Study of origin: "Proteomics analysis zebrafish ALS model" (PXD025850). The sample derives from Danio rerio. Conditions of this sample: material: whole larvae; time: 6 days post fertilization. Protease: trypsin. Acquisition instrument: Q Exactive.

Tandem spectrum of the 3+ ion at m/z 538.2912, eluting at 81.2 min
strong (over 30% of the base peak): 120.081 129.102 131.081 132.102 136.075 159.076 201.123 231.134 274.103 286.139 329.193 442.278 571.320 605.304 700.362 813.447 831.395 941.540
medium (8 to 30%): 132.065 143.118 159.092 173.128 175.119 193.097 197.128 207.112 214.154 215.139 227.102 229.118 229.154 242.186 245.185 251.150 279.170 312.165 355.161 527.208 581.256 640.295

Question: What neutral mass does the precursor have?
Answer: It comes to 1611.852 Da, via (m/z − 1.00728) × 3.

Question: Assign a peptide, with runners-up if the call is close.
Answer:
1. TGDLGDIKIEELPGR (99%)

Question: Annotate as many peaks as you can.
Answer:
a2	131.081
b2	159.076
y1	175.119
b3	274.103
int(GDL)	286.139
y3-NH3	312.165
y3	329.193
y4	442.278
y5	571.320
y6	700.362
y7	813.447
y8	941.540

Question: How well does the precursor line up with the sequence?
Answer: Theoretical m/z = 538.2895, thus error = +3.1 ppm.

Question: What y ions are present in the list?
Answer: y1, y3, y4, y5, y6, y7 and y8.

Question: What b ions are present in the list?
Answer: b2 and b3.

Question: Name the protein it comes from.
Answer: Phospholipase A-2-activating protein (plaa, Q7SXM2), residues 326 to 340.